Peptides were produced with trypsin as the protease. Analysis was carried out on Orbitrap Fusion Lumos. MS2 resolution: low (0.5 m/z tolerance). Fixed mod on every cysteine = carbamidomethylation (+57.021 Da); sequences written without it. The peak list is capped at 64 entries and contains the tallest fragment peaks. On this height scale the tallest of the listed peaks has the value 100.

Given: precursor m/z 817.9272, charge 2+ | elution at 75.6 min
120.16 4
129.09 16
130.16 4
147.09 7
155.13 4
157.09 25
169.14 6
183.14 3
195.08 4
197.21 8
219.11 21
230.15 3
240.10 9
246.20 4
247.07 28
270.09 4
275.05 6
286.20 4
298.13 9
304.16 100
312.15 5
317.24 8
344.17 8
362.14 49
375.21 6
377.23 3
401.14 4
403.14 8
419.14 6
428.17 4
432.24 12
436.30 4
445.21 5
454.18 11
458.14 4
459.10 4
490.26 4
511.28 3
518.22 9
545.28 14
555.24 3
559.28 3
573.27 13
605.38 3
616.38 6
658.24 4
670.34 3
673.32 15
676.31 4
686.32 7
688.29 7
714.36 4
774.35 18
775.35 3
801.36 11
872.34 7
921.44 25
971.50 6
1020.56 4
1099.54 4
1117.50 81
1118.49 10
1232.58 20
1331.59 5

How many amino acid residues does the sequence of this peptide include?
Length: 16 residues.

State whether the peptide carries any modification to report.
Yes. Mods: oxidation on M3.

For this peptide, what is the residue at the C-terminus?
K (lysine).

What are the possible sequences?
1) GVM[Oxidation]VDPVFTGAIDAVK (99%)

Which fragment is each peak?
imm(F) at 120.16, a2 or y1-H2O at 129.09, y1 at 147.09, b2 at 157.09, y2 at 246.20, b3-H2O at 286.20, b3 at 304.16, y3 at 317.24, a4 at 375.21, b4 at 403.14, y4 at 432.24, a5 at 490.26, b5 at 518.22, y5 at 545.28, y11^2 at 559.28, y6 at 616.38, y7 at 673.32, a7 at 686.32, b7 at 714.36, y8 at 774.35, y8+i at 775.35, y9 at 921.44, y10 at 1020.56, y11-H2O at 1099.54, y11 at 1117.50, y11+i at 1118.49, y12 at 1232.58, y13 at 1331.59

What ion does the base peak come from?
At m/z 304.16: b3, corresponding to the first 3 residues (GVM), charge 1+.

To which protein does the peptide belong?
Putative DNA-directed RNA polymerase beta subunit 1 (SPN3US_0023, G5DEB6), residues 260 to 275.

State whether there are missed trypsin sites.
No, none.

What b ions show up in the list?
b2, b3, b4, b5 and b7.